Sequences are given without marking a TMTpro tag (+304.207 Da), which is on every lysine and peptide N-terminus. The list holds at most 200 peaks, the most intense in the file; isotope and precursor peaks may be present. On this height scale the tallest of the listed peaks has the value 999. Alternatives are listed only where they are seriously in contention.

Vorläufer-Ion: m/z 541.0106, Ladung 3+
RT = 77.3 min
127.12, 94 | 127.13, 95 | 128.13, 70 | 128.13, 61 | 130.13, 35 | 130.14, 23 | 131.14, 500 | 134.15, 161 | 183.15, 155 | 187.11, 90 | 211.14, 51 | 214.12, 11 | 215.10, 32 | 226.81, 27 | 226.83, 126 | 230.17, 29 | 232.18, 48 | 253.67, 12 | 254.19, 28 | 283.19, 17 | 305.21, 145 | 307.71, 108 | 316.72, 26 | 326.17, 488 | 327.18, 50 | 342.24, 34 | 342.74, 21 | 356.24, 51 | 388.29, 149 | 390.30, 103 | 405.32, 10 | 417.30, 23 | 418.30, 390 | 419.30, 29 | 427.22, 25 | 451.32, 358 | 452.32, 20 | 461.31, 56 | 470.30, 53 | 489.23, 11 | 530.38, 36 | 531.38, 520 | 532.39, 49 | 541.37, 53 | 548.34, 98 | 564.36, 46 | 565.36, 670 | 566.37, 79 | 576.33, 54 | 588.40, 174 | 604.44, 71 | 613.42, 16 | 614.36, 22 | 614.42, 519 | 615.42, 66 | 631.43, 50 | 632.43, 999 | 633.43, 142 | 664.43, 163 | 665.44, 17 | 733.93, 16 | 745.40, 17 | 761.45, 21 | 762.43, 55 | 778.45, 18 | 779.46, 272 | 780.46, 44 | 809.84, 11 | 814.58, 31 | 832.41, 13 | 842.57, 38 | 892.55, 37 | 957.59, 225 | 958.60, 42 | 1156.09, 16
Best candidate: LLTPIDVNK
Match confidence: 99%
Modified residues: only the fixed ones
Chemical formula: C62[13C]14H131N13[15N]4O20
Mass error: -0.5 ppm
Matched intensity: 84%
Bonds covered: 8 of 8
Precursor neutral mass: 1620.010 Da
Residues the ladder does not order: none
Labelled peaks: {"127.12": "reporter ion", "127.13": "reporter ion", "128.13": "reporter ion", "128.13": "reporter ion", "130.13": "reporter ion", "130.14": "reporter ion", "131.14": "reporter ion", "134.15": "reporter ion", "183.15": "int. PI-CO", "187.11": "int. DV-CO", "211.14": "int. PI", "214.12": "int. VN", "215.10": "int. DV", "283.19": "y2++", "305.21": "intact tag", "326.17": "int. PID", "327.18": "int. PID iso1", "390.30": "a1", "418.30": "b1", "419.30": "b1 iso1", "427.22": "int. TPID", "451.32": "y1", "452.32": "y1 iso1", "531.38": "b2", "532.39": "b2 iso1", "548.34": "y2-NH3", "565.36": "y2", "566.37": "y2 iso1", "604.44": "a3", "614.42": "b3-H2O", "615.42": "b3-H2O iso1", "632.43": "b3", "633.43": "b3 iso1", "664.43": "y3", "665.44": "y3 iso1", "761.45": "y4-H2O", "762.43": "y4-NH3", "779.46": "y4", "780.46": "y4 iso1", "814.58": "a5", "842.57": "b5", "892.55": "y5", "957.59": "b6", "958.60": "b6 iso1"}

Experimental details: The protease used was trypsin. Instrument of acquisition: Orbitrap Fusion Lumos.